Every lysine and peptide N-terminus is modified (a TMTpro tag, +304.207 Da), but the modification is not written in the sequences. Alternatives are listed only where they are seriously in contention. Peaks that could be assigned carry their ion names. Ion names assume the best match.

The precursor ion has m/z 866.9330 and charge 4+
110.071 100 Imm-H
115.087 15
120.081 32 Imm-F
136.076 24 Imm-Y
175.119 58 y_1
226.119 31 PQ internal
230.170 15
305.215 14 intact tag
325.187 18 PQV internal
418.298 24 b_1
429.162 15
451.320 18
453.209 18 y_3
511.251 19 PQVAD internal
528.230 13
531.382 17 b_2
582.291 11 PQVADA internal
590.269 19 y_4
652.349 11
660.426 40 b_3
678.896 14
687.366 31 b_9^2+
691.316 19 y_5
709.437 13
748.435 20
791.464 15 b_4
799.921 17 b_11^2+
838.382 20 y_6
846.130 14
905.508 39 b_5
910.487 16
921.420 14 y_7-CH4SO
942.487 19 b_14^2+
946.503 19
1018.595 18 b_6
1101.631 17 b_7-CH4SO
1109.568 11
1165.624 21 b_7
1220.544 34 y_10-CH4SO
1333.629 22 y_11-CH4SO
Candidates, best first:
#1 LLEMNLM(ox)HAPQVADAILGNQM(ox)FTHYDR	confident, 99%
Chemical formula: C145[13C]7H239N39[15N]2O45S3 | Monoisotopic mass: 3463.7011 Da | Precursor mass error: +0.5 ppm | Backbone bonds with an ion: 15 of 26 | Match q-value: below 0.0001 | From protein: Clathrin heavy chain 1 (CLTC, Q00610) | Residues: 584-610 | Observed mass: 3463.703 Da | Residues the ladder does not order: H8-A9, P10-Q11, V12-D14, A15-M21, Y25-D26

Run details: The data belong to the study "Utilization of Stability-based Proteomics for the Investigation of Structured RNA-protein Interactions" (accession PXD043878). The sample originates from Homo sapiens. Digestion: trypsin. Which instrument and fragmentation? Orbitrap Exploris 480 and HCD.